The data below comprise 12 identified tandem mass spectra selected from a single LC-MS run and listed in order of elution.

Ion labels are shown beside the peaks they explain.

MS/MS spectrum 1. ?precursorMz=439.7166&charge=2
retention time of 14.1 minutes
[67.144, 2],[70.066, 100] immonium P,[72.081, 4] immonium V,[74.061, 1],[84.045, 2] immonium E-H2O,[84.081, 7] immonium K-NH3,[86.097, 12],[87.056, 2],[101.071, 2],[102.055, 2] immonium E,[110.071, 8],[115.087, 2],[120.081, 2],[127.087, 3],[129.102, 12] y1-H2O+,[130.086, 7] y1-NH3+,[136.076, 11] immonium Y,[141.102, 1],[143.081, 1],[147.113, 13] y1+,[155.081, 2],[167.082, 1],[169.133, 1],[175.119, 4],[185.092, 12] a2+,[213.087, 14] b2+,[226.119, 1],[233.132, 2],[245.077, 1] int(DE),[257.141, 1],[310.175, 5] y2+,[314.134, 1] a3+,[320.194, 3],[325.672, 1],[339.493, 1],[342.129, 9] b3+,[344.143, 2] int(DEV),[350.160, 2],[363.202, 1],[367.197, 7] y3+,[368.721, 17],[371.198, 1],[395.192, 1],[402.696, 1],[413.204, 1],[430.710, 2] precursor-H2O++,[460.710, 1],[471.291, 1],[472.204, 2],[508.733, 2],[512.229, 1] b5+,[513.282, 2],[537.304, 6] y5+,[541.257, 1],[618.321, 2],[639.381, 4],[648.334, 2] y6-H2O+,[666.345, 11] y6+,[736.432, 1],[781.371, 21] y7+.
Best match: PDEVAGYK (99%)
Modified residues: none | Monoisotopic mass: 877.4181 Da | Precursor error: +0.6 ppm | Taxon: Nezara viridula | Measured neutral mass: 877.419 Da

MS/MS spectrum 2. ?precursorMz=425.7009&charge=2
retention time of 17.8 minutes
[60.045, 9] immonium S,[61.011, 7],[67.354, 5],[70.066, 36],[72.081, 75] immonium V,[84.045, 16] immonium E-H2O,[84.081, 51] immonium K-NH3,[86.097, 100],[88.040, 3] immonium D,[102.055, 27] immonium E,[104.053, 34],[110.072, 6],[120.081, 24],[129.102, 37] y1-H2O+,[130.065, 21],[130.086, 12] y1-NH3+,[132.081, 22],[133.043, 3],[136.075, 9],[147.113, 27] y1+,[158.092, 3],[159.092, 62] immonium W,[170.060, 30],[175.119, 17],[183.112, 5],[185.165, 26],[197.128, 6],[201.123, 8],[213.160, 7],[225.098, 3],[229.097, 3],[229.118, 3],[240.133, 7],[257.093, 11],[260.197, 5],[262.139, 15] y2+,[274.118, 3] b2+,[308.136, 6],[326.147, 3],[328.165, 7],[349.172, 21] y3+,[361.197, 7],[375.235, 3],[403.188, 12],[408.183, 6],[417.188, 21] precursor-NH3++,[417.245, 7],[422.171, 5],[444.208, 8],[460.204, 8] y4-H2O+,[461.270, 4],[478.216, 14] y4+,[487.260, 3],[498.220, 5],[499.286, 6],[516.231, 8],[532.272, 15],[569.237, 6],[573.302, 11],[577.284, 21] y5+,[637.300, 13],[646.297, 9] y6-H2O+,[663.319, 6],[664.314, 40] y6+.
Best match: WSVESDK (99%)
Modified residues: none | Monoisotopic mass: 849.3868 Da | Precursor error: +0.5 ppm | Taxon: Nezara viridula | Measured neutral mass: 849.387 Da

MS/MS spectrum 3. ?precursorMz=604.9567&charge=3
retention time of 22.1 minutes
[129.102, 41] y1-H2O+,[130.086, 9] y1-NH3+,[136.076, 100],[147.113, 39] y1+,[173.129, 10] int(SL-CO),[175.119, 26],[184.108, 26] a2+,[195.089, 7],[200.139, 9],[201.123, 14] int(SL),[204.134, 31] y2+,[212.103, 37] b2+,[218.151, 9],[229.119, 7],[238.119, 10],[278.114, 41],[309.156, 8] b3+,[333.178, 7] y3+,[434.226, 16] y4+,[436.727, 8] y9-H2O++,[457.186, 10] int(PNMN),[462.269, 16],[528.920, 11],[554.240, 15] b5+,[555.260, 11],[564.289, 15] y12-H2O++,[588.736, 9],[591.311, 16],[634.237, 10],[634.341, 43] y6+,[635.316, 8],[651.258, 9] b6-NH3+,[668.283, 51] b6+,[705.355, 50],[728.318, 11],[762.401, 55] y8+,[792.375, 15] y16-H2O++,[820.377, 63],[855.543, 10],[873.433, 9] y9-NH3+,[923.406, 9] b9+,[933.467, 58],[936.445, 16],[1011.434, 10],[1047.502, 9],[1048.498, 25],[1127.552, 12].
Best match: NPPNMNPGTQGASLTEGK (99%)
Modified residues: none | Monoisotopic mass: 1811.8472 Da | Precursor error: +0.6 ppm | Taxon: Nezara viridula | Measured neutral mass: 1811.848 Da
Another precursor seems to contribute: YNLDNESSLR [z=2] - y1+ = 175.119, b2+ = 278.114, y4+ = 462.269, y5+ = 591.311, y6+ = 705.355, y7+ = 820.377, y8+ = 933.467, y9+ = 1047.502

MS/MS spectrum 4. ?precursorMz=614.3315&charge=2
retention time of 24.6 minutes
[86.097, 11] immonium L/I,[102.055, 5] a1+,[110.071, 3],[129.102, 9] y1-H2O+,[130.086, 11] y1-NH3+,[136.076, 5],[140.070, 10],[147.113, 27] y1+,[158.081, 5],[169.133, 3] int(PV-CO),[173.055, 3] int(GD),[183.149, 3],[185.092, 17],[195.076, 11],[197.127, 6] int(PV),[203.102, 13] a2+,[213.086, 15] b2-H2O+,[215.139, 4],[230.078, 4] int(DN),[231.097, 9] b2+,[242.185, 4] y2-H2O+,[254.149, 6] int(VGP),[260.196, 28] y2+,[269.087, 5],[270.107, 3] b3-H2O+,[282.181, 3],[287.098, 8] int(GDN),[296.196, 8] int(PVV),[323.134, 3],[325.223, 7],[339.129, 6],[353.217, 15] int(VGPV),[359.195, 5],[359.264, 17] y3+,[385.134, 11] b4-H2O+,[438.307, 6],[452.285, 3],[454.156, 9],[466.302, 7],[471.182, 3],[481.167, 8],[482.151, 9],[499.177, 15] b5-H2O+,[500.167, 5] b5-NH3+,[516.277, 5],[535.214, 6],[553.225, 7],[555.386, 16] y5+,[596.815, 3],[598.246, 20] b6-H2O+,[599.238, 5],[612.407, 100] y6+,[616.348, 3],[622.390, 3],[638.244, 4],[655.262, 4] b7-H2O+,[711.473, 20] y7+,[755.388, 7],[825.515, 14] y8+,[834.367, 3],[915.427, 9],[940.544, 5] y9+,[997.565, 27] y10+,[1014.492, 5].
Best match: ETGDNVGPVVIK (99%)
Modified residues: none | Monoisotopic mass: 1226.6507 Da | Precursor error: -1.8 ppm | Taxon: Nezara viridula | Measured neutral mass: 1226.648 Da

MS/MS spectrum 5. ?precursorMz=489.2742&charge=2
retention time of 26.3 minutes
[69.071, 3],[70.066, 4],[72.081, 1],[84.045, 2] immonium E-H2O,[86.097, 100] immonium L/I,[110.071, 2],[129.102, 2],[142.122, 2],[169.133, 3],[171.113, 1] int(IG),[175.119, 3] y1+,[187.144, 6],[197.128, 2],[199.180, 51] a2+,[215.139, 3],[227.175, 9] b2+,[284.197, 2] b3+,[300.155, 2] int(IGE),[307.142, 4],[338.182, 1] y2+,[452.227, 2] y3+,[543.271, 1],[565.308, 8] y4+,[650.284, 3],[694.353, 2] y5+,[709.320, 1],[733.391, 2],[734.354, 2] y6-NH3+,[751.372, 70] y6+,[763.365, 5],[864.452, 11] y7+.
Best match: IIGELNYR (99%)
Modified residues: none | Monoisotopic mass: 976.5342 Da | Precursor error: -0.3 ppm | Taxon: Nezara viridula | Measured neutral mass: 976.534 Da

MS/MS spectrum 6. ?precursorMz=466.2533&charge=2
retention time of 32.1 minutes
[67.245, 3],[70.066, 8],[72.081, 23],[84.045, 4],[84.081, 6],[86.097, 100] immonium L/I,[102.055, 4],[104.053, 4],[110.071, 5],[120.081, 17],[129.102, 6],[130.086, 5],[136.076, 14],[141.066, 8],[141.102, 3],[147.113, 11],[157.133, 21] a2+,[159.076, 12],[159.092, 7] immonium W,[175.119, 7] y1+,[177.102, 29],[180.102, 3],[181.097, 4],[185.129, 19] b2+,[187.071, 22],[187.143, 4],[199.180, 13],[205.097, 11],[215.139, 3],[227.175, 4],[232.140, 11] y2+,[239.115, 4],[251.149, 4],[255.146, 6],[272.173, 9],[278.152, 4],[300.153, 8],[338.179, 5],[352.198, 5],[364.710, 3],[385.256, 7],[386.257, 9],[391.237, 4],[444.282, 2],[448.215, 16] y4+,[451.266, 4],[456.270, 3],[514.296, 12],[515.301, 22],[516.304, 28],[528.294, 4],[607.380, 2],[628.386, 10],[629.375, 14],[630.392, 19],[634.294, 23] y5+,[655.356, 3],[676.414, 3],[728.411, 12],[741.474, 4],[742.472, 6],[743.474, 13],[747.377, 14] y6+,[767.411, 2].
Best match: ALLWTDGR (99%)
Modified residues: none | Monoisotopic mass: 930.4923 Da | Precursor error: -0.3 ppm | Taxon: Nezara viridula | Measured neutral mass: 930.492 Da

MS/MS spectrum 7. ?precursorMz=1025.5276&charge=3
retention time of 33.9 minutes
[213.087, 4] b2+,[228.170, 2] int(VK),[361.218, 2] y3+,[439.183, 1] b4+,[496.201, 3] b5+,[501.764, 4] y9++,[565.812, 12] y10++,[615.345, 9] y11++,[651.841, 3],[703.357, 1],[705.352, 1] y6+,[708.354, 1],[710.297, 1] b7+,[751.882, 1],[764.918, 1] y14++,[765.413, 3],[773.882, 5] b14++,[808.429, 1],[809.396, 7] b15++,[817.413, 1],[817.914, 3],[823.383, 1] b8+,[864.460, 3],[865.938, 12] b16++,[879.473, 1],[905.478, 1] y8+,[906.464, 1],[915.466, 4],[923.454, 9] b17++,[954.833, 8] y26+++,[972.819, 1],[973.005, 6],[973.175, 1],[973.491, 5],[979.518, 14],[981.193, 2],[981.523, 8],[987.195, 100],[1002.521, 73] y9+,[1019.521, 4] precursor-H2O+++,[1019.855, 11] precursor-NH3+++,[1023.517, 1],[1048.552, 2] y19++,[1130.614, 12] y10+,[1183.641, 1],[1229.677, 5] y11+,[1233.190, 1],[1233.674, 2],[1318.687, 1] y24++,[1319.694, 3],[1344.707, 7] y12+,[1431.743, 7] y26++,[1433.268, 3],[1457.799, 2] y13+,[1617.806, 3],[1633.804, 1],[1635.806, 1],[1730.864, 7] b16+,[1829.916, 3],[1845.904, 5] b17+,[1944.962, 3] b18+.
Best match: DPPEGDVIRPQNVEAIDVKPTVNTESVR (99%)
Modified residues: none | Monoisotopic mass: 3073.5680 Da | Precursor error: -2.3 ppm | Taxon: Nezara viridula | Measured neutral mass: 3073.561 Da

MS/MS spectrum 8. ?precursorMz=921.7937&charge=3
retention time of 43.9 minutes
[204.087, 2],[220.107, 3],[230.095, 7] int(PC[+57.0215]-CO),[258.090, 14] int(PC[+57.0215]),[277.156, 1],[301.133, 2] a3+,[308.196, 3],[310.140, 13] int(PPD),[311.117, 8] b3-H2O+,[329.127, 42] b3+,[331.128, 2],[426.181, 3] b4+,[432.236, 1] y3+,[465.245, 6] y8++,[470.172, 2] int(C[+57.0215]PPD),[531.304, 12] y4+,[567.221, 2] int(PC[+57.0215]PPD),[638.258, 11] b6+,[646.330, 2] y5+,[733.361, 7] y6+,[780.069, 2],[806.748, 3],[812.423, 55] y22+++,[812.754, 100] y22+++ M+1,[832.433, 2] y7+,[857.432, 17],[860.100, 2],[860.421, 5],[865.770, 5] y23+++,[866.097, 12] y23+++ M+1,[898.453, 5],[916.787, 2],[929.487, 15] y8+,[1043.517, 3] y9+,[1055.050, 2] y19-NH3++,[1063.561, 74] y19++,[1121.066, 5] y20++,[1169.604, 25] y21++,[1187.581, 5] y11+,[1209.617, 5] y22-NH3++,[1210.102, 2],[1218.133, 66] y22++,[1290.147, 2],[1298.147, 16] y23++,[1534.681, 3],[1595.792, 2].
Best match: APC[+57.0215]PPDPLLRPAYQGSNPVSDVWAR (99%)
Modified residues: carbamidomethylation on C3 | Monoisotopic mass: 2762.3599 Da | Precursor error: -0.2 ppm | Taxon: Nezara viridula | Measured neutral mass: 2762.359 Da

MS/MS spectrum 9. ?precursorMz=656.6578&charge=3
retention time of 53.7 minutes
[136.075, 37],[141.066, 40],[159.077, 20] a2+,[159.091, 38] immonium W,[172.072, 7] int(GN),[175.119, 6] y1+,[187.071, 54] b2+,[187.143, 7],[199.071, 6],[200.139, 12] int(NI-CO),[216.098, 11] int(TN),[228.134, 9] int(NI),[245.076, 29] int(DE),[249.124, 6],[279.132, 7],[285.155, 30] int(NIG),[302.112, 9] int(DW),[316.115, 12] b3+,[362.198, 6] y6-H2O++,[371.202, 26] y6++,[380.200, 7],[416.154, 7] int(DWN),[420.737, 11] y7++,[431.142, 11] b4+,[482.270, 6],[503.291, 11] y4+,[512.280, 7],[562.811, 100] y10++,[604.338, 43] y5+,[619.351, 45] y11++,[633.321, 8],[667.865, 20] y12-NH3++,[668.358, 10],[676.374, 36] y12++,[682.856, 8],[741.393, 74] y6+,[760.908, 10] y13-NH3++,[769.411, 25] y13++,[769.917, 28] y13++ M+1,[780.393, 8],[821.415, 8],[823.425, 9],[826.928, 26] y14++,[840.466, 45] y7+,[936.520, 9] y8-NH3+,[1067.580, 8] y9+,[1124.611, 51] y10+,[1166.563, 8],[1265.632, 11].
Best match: ADEDWNIGNIVHTLTNR (99%)
Modified residues: none | Monoisotopic mass: 1966.9497 Da | Precursor error: +0.9 ppm | Taxon: Nezara viridula | Measured neutral mass: 1966.952 Da

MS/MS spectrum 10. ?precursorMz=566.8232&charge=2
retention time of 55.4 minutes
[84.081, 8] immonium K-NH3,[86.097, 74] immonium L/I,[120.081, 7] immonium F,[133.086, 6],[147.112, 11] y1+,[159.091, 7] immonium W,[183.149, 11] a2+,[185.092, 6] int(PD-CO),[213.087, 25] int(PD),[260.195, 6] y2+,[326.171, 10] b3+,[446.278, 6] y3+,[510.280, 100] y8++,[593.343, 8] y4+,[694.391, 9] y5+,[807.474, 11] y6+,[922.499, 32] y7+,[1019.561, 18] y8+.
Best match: LPDLTFWIK (99%)
Modified residues: none | Monoisotopic mass: 1131.6328 Da | Precursor error: -0.9 ppm | Taxon: Nezara viridula | Measured neutral mass: 1131.632 Da

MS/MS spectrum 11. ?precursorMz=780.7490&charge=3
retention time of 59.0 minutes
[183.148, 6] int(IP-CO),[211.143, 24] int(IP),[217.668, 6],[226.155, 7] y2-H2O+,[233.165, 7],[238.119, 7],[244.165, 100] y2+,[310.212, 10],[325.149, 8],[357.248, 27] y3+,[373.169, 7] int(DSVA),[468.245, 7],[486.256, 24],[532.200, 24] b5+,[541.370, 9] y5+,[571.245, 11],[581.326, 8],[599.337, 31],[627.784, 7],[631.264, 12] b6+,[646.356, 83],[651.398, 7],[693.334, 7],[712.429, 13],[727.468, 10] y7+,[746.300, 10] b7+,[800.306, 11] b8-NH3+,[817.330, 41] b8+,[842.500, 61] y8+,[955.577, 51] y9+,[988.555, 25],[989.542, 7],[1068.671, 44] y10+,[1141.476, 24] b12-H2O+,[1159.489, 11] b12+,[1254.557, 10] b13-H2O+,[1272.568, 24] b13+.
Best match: SDSNQVDAPSASILIDSVALIPK (99%)
Modified residues: none | Monoisotopic mass: 2339.2220 Da | Precursor error: +1.3 ppm | Taxon: Nezara viridula | Measured neutral mass: 2339.225 Da

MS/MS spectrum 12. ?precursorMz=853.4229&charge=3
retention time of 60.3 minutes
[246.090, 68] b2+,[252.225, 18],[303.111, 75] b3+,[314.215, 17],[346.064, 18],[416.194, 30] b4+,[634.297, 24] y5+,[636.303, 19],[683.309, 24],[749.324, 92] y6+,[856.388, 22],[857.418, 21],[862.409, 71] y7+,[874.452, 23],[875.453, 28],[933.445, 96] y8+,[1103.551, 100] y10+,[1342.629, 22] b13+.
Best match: NMGIPIQMSGNQAIGIAIDC[+57.0215]LEGR (90%)
Modified residues: carbamidomethylation on C20 | Monoisotopic mass: 2557.2451 Da | Precursor error: +0.7 ppm | Taxon: Nezara viridula | Measured neutral mass: 2557.247 Da

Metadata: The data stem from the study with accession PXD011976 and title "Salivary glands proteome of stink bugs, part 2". Sample organism: Nezara viridula. Salivary glands from four mature females dissected, crushed and sonicated in extraction buffer; reduced, alkylated, cleaned up with a 2D Clean-Up Kit, digested in solution with trypsin; LC-MS/MS on Q Exactive Plus, positive ion mode. The sample: material: salivary glands; sex and stage: mature female; extract: soluble protein extract, trypsin digest. The proteins were cleaved with trypsin. Instrument = Q Exactive Plus.